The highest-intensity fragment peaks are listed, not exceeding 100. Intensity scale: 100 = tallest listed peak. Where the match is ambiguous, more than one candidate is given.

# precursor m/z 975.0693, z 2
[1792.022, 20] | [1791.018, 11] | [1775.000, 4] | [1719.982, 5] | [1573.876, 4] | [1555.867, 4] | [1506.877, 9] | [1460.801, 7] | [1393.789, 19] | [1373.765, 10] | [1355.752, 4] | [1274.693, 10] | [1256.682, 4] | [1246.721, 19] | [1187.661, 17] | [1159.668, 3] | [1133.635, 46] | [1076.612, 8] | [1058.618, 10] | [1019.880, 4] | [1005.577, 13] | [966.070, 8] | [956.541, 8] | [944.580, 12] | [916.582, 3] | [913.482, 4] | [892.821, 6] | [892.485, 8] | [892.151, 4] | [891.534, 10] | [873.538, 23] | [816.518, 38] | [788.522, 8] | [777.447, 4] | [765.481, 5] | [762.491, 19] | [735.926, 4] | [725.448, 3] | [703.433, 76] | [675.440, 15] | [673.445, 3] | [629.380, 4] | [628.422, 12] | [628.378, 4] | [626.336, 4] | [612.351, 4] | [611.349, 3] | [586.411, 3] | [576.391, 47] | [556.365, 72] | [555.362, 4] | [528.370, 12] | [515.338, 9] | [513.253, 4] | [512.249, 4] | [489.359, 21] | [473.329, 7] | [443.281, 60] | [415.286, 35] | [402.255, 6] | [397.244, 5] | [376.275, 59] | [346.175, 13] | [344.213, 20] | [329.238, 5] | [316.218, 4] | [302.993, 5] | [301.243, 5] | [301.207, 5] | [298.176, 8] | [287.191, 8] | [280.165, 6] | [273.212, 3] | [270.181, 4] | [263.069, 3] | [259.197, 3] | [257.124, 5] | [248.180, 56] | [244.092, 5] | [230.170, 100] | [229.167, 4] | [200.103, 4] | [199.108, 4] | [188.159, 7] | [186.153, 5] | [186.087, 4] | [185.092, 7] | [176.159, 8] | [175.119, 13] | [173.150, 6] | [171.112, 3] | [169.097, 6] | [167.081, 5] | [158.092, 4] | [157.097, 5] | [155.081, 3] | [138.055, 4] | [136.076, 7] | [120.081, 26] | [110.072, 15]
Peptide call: [+229.1629]-GGVLFIGANESVSLK[+229.1629]
Confidence: 99%
Monoisotopic mass: 1948.1399 Da; Precursor error: -8.1 ppm; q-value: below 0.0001; Observed mass: 1948.124 Da
Explained peaks: [(230.17, "whole tag"), (703.43, "b5"), (556.37, "b4"), (443.28, "b3"), (376.28, "y1"), (576.39, "y3"), (1133.64, "y9"), (816.52, "b6"), (415.29, "a3"), (120.08, "immonium F"), (873.54, "b7"), (489.36, "y2"), (344.21, "b2"), (1246.72, "y10"), (1393.79, "y11"), (762.49, "y5"), (1187.66, "b10"), (675.44, "a5"), (1005.58, "y7"), (944.58, "b8"), (528.37, "a4"), (891.53, "y6"), (1058.62, "b9"), (1274.69, "b11"), (1373.77, "b12"), (1506.88, "y12"), (788.52, "a6"), (966.07, "prec-H2O^2"), (287.19, "b1"), (1076.61, "y8"), (1460.80, "b13"), (244.09, "internal NE"), (157.10, "internal GV"), (316.22, "a2"), (1256.68, "b11-H2O"), (1355.75, "b12-H2O"), (270.18, "internal GVL"), (1573.88, "b14"), (186.09, "internal AN"), (1555.87, "b14-H2O"), (158.09, "internal AN-CO"), (916.58, "a8"), (1159.67, "a10"), (171.11, "internal IG"), (259.20, "a1")]

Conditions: The origin of the sample is Equus caballus. The study asks which molecular changes drive myofibrillar myopathy (MFM) in Warmblood horses. Gluteus medius biopsies from 5 MFM and 4 control Warmblood horses were profiled by TMT10 quantitative proteomics alongside a separate mRNA-seq dataset. Recorded for this sample: strain: Warmblood; material: gluteus medius muscle; mixed groups: myofibrillar myopathy and control horses in one TMT10 set; extract: RIPA buffer protein extract, tryptic peptides. Proteins were digested with trypsin. MS used: Q Exactive HF.